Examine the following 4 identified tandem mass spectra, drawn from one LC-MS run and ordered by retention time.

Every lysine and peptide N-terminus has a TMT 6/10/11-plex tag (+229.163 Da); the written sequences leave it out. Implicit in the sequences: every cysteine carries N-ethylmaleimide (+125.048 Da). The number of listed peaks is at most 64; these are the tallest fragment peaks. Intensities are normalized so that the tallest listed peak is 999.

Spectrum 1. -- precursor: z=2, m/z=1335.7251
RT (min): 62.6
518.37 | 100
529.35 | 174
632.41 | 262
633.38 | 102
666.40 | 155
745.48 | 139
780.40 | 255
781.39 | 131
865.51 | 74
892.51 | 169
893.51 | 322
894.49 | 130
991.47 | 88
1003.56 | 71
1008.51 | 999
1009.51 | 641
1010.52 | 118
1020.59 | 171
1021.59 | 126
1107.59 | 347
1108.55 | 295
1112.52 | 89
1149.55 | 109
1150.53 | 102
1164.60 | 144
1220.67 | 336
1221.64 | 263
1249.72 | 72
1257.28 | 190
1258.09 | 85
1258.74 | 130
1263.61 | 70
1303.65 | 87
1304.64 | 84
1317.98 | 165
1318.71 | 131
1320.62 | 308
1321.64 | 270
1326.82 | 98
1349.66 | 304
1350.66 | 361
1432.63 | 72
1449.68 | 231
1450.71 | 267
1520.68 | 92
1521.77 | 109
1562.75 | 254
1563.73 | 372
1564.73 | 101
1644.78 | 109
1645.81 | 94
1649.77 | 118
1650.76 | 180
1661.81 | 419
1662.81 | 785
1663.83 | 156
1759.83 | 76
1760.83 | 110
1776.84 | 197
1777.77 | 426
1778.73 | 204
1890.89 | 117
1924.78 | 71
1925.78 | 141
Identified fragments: y3 = 518.37, b3 = 529.35, y4 = 632.41, y4+i = 633.38, b4 = 666.40, y5 = 745.48, b5 = 780.40, b5+i = 781.39, a6 = 865.51, y6 = 892.51, b6 = 893.51, b6+i = 894.49, b7-NH3 = 991.47, y7-NH3 = 1003.56, b7 = 1008.51, b7+i = 1009.51, y7 = 1020.59, y7+i = 1021.59, b8 = 1107.59, b8+i = 1108.55, y8 = 1149.55, b9 = 1220.67, b9+i = 1221.64, y9 = 1263.61, y10-NH3 = 1303.65, y10-NH3+i = 1304.64, y10 = 1320.62, y10+i = 1321.64, b10 = 1349.66, y11-NH3 = 1432.63, y11 = 1449.68, b12 = 1520.68, y12 = 1562.75, y13-NH3 = 1644.78, y13-NH3+i = 1645.81, b13 = 1649.77, y13 = 1661.81, b14-NH3 = 1760.83, y14 = 1776.84, b14 = 1777.77, b14+i = 1778.73, b15 = 1924.78
Top candidate: LGEHNIDVLEGNEQFINAAK via the M+1 peak
Match confidence: 90%

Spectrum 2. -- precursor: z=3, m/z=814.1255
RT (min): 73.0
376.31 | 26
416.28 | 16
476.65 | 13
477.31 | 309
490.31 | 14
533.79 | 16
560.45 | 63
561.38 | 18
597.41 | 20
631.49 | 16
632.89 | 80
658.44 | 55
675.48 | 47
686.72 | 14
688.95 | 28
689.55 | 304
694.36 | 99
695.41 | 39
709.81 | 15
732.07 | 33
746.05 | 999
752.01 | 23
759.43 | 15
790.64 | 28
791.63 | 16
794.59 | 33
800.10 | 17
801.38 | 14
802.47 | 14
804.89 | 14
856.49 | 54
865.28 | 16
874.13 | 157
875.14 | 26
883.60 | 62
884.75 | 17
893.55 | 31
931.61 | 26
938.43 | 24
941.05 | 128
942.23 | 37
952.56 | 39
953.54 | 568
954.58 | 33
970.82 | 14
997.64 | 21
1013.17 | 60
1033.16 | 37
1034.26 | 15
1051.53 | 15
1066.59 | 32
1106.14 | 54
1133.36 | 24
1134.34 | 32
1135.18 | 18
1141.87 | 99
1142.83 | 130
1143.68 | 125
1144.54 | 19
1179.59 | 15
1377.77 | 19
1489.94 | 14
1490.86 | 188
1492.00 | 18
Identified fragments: y1 = 376.31, y3 = 560.45, y3+i = 561.38, y4-NH3 = 658.44, y4 = 675.48, b3 = 694.36, y9(2+) = 752.01, y5 = 790.64, y5+i = 791.63, y11(2+) = 874.13, b10(2+) = 883.60, y12(2+) = 931.61, b5 = 938.43, b11(2+) = 941.05, b12(2+) = 997.64, y13(2+) = 1013.17, b13(2+) = 1033.16
Top candidate: WYDLMIQNKDDLAK
Match confidence: 99%
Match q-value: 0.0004 | Taxon: Mus musculus

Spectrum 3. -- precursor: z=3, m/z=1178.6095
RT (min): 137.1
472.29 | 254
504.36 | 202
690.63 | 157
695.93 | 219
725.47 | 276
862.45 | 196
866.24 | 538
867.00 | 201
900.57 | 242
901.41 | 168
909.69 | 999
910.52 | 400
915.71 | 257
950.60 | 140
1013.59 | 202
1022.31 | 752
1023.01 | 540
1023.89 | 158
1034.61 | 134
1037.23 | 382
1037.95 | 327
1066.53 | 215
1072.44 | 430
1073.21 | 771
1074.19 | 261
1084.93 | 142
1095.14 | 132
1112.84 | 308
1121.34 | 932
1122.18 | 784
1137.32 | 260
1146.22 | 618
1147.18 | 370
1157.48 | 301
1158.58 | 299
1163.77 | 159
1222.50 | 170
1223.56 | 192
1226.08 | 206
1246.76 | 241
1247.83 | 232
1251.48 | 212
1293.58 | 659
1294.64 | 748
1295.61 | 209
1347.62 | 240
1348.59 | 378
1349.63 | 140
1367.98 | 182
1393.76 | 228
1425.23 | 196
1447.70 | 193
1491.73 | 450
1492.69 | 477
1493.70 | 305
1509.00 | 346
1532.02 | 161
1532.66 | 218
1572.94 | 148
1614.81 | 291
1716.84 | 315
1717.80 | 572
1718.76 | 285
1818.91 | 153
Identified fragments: y4 = 472.29, b10(2+) = 695.93, y8 = 862.45, y19-H2O(2+) = 900.57, y19(2+) = 909.69, y21(2+) = 1022.31, b6 or b18-H2O(2+) = 1034.61, y10 = 1066.53, y22(2+) = 1072.44, b19-H2O(2+) = 1084.93, y23(2+) or b7 = 1121.34, b8 = 1222.50, b9 = 1293.58, y13 = 1347.62, b11 = 1491.73, b11+i = 1492.69, b28(2+) = 1532.02, b13 = 1716.84
Top candidate: LFSYMYSTAPTPQPGTGGTPLAGFGYGLPISR
Match confidence: 90%
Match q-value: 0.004 | Taxon: Mus musculus

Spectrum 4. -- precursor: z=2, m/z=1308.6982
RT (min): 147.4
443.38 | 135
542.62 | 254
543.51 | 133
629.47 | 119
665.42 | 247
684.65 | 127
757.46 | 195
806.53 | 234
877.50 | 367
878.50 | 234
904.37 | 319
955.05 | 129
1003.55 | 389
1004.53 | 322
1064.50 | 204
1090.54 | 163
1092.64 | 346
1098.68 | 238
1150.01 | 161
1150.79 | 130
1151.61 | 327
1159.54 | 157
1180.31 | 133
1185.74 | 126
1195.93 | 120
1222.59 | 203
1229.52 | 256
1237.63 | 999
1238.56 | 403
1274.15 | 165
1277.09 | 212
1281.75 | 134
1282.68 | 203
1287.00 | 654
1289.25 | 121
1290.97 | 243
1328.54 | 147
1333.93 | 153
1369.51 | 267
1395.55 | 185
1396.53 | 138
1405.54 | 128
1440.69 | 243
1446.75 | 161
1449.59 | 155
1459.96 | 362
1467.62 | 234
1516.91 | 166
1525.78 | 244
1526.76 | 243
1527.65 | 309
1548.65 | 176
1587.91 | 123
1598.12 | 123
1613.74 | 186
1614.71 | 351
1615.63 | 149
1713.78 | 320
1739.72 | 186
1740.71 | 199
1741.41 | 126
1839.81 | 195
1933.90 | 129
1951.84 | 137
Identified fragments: b2 = 443.38, b4 = 629.47, y4 = 665.42, b5 = 757.46, y6 = 877.50, y6+i = 878.50, b6 = 904.37, b7 = 1003.55, b8 = 1090.54, b9-H2O = 1159.54, b11 = 1395.55, b11+i = 1396.53, a13 = 1525.78, y13 = 1526.76, y14 = 1613.74, b15 = 1739.72, b15+i = 1740.71, b17-H2O = 1933.90, b17 = 1951.84
Top candidate: NVVSQFVSSMSASADVLAMSK
Match confidence: 99%
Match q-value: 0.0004 | Taxon: Mus musculus

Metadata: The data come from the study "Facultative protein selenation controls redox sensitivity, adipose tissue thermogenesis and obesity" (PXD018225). Organism(s): Mus musculus. Enzyme used for proteolysis: trypsin. Measured on LTQ Orbitrap Velos (CID). The fragment scans are low resolution (about ±0.5 m/z).